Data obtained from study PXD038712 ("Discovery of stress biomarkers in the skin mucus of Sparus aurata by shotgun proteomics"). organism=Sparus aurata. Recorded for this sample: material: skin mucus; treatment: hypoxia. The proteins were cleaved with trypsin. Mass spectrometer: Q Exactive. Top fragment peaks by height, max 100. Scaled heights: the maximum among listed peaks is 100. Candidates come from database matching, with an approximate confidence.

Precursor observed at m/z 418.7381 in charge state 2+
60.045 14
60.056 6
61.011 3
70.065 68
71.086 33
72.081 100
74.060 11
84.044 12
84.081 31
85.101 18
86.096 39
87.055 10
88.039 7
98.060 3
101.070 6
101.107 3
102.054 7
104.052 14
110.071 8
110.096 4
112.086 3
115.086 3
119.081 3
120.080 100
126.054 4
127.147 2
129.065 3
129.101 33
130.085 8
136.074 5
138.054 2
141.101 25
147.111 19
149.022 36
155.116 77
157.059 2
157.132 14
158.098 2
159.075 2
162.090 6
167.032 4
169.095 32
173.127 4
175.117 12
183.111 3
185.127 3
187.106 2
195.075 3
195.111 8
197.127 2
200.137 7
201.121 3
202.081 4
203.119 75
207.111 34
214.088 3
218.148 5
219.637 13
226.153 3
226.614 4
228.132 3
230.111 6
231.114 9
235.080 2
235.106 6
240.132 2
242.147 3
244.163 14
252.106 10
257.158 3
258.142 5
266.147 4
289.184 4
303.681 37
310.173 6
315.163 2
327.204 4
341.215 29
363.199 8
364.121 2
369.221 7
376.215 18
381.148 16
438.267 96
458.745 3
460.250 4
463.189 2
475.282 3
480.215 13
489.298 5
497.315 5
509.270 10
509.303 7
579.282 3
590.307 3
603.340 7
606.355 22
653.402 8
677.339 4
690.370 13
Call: VMPAPPPK (prob. 0.99)
Modified residues: none
Formula: C39H65N9O9S
Precursor error: -1.1 ppm
Cleavages seen: 6 of 7
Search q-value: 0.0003
Organism: Sparus aurata
Neutral mass: 835.462 Da
Stretches of unproven order: V1-M2
Labelled peaks:
  72.081 Imm-V
  438.267 y4+
  203.119 a2+
  70.065 Imm-P
  303.681 y6++
  129.101 y1-H2O+
  84.081 Imm-K-NH3
  341.215 y3+
  606.355 y6+
  147.111 y1+
  104.052 Imm-M
  244.163 y2+
  219.637 y4++
  231.114 b2+
  363.199 int(PAPP)
  130.085 y1-NH3+
  509.303 y5+
  266.147 int(PAP)
  460.250 int(PAPPP)
  101.107 Imm-K
  226.153 y2-H2O+
Likely also present: FSNISAAK [z=2] - y2+ 218.148, b2+ 235.106, y3+ 289.184, y4+ 376.215, y5+ 489.298, y6+ 603.340, y7+ 690.370